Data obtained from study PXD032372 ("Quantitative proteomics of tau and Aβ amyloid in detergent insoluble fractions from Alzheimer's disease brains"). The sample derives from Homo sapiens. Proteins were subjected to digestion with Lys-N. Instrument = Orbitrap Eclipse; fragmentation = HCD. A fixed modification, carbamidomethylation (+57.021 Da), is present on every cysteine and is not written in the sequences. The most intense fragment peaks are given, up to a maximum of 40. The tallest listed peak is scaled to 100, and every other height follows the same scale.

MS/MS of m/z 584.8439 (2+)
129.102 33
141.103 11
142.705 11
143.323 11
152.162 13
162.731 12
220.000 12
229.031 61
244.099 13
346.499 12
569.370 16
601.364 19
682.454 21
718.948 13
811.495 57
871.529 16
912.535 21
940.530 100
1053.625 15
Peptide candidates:
  KILDVLEEIP 99%
Molecular formula: C54H93N11O17
Explained intensity: 45%
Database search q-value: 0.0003
Protein match: NADH dehydrogenase [ubiquinone] 1 alpha subcomplex subunit 5 (NDUFA5, Q16718)
Protein's organism: Homo sapiens
Neutral mass: 1167.673 Da
Residues whose order the peaks leave open: K1-V5
Interpreted peaks: 569.370 [b5], 682.454 [b6], 811.495 [b7], 940.530 [b8], 1053.625 [b9]